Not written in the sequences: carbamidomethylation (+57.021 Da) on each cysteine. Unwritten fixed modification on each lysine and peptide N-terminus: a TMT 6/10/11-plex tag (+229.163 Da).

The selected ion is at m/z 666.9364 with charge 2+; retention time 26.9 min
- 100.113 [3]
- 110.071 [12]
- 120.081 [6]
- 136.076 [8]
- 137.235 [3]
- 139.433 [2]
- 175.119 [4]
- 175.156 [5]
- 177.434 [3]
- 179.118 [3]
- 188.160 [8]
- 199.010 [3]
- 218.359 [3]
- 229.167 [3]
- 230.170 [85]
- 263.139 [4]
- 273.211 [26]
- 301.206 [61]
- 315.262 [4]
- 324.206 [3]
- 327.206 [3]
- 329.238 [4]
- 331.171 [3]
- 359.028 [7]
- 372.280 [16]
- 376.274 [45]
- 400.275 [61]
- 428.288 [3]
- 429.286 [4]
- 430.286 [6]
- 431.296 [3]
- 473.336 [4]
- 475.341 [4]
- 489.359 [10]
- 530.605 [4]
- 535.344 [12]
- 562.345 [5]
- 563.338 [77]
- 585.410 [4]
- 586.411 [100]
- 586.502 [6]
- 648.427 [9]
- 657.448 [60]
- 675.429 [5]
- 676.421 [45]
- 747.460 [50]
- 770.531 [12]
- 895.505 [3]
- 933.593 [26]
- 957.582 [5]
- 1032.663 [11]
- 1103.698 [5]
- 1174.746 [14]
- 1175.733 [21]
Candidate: AVYIAPLK
Assignment confidence: 99%
Modified residues: only the fixed ones
Molecular formula: C59[13C]8H111N11[15N]2O14
Monoisotopic mass: 1331.8583 Da
Matched intensity: 80%
Bond coverage: 7 of 7
Precursor neutral mass: 1331.858 Da
Labelled peaks: 136.08 is Imm-Y, 230.17 is tag ion, 263.14 is int VY, 273.21 is a1+, 301.21 is b1+, 372.28 is a2+, 376.27 is y1+, 400.28 is b2+, 489.36 is y2+, 535.34 is a3+, 563.34 is b3+, 586.41 is y3+, 648.43 is a4+, 657.45 is y4+, 676.42 is b4+, 747.46 is b5+, 770.53 is y5+, 933.59 is y6+, 1032.66 is y7+

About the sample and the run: The biological material was derived from Gallus gallus. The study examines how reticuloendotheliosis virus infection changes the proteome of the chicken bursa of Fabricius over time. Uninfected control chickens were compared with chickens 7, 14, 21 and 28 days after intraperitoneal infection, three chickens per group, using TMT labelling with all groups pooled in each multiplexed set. Sample conditions: strain: specific-pathogen-free chicken; material: bursa of Fabricius; fraction: 5. Protein cleavage by trypsin. MS2 spectra: HCD, acquired on Q Exactive Plus.